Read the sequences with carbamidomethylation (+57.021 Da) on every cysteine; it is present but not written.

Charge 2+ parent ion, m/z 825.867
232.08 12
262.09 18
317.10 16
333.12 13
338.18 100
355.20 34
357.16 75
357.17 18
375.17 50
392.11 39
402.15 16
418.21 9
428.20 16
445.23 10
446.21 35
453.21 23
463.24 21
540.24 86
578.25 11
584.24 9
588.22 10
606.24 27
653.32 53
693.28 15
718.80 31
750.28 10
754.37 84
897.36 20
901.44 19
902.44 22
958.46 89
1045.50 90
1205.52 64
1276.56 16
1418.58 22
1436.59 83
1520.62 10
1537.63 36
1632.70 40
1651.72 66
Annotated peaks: 901.44: y8 | 958.46: y9 +G | 1045.50: y10 +S | 1205.52: y11 +C | 1276.56: y12 +A | 1436.59: y13 +C | 1537.63: y14 +T | 375.17: b3 +LTC | 446.21: b4 +A | 606.24: b5 +C | 693.28: b6 +S | 750.28: b7 +G | 1418.58: y13-H2O | 357.16: b3-H2O | 428.20: b4-H2O | 588.22: b5-H2O | 418.21: a4 | 578.25: a5 | 392.11: internal CAC | 902.44: y8 M+1
Candidate peptides:
- LTCACSGITLSSSYM (confidence 99%)
Formula: C67H111N17O25S3
Calculated monoisotopic mass: 1649.7099 Da
Explained intensity: 52%
Bonds covered: 7 of 14
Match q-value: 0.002
Neutral mass: 1649.719 Da
Termini: one end was not made by the enzyme
Residues whose order the peaks leave open: I8-M15

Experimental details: enzyme=trypsin. Data were collected on timsTOF Pro.